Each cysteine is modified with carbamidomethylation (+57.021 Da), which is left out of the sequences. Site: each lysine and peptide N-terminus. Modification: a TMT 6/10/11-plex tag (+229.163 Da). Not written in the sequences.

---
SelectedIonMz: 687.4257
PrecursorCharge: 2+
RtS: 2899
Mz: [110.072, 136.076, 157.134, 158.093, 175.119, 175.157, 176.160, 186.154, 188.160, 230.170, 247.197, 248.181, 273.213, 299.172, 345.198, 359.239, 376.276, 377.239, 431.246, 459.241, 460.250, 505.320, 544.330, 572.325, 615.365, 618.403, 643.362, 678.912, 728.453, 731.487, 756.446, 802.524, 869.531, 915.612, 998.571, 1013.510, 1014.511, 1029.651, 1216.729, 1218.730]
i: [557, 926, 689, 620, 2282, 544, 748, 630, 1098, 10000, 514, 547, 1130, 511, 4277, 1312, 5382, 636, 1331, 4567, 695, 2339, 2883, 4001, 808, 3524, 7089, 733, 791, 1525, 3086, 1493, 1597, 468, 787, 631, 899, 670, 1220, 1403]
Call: DNLAILEK (prob. 99%)
PTMs: only the fixed ones
Mass error: +2.7 ppm
Matched intensity: 77%
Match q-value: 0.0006
Protein: Calcium-binding protein 39-like (Cab39l, Q9DB16)
Protein's organism: Mus musculus
Neutral mass: 1372.837 Da
Order not fixed by the main ion series: none
Peak identities: 230.170 tag ion, 643.362 b4, 376.276 y1, 459.241 b2, 345.198 b1, 572.325 b3, 618.403 y3, 756.446 b5, 544.330 a3, 505.320 y2, 869.531 b6, 731.487 y4, 802.524 y5, 431.246 a2, 615.365 a4, 728.453 a5, 998.571 b7, 678.912 parent-NH3^2, 1029.651 y7, 299.172 int(NLA), 915.612 y6

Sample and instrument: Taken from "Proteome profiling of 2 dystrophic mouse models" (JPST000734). The origin of the sample is Mus musculus. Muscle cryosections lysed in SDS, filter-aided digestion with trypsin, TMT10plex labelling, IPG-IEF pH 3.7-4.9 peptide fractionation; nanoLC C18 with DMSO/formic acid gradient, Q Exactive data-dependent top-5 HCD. Conditions of this sample: strain: C57BL/6 background; material: tibialis anterior muscle; health: mixed: healthy and Duchenne muscular dystrophy models; time: 16 weeks of age; multiplexed genotypes: wild type, mdx, mdx52 (3 mice each); fraction: IEF fraction 38. Proteolysis: trypsin. Instrument = Q Exactive; fragmentation = HCD.